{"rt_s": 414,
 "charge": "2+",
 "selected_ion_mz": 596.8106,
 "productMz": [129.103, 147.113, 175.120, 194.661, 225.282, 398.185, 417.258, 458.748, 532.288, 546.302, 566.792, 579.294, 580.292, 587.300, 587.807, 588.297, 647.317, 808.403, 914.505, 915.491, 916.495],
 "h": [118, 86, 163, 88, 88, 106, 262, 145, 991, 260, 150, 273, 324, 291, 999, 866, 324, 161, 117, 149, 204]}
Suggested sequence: EVRFDEKGGR [firm]
Mods: none | Elemental formula: C50H81N17O17 | Mass error: +5.9 ppm | Share of listed intensity explained: 65% | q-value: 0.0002 | From protein: Selenate reductase, YgfK subunit (DEACI_0297, A0A8S0Y4I8) | Taxon: Acididesulfobacillus acetoxydans | Residues the ladder does not order: E1-R3, K7-G9
Annotation: 175.120 = y1; 417.258 = y4; 546.302 = y5; 808.403 = y7; 532.288 = b4; 647.317 = b5; 587.807 = precursor-H2O^2; 588.297 = precursor-NH3^2

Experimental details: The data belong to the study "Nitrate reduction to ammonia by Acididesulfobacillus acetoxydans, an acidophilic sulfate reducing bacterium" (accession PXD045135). Origin (species): Acididesulfobacillus acetoxydans. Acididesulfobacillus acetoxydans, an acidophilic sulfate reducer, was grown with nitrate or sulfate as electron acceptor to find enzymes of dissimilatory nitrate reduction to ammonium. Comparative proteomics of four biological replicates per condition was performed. Peptides were produced with trypsin as the protease. Acquisition details: instrument Orbitrap Exploris 480, fragmentation HCD.